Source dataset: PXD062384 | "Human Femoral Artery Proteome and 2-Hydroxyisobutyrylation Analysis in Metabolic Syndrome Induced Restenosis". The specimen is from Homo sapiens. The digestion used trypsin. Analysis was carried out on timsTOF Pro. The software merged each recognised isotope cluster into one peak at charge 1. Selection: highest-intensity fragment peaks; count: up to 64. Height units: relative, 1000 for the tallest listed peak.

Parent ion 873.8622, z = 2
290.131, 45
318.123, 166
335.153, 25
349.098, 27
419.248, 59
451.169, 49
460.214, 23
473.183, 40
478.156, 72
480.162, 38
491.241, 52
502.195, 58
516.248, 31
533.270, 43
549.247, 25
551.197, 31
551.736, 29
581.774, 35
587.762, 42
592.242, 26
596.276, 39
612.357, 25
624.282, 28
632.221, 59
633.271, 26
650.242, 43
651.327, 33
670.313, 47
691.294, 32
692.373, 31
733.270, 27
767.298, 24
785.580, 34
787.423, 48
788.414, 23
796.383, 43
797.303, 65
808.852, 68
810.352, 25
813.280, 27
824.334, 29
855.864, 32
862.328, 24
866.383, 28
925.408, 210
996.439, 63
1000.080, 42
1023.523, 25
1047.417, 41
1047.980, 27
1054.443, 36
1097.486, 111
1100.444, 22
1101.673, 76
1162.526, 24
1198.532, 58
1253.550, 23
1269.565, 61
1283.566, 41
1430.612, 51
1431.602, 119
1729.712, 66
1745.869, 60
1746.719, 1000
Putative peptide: MWC[+57.0215]ATTANYDDDRK
Confidence: confident
Alternative assignments: n/a
Chemical formula: C72H107N21O26S2; Explained intensity: 50%; Source protein: 72 kDa type IV collagenase (MMP2, P08253); Position in protein: 373-386; Neutral mass: 1745.710 Da
Assigned peaks:
* 533.270 = y4
* 925.408 = y7
* 996.439 = y8
* 1097.486 = y9
* 549.247 = y9^2+
* 1198.532 = y10
* 1269.565 = y11
* 318.123 = b2
* 478.156 = b3
* 650.242 = b5
* 516.248 = y4-NH3
* 733.270 = b6-H2O
* 290.131 = a2
* 1746.719 = precursor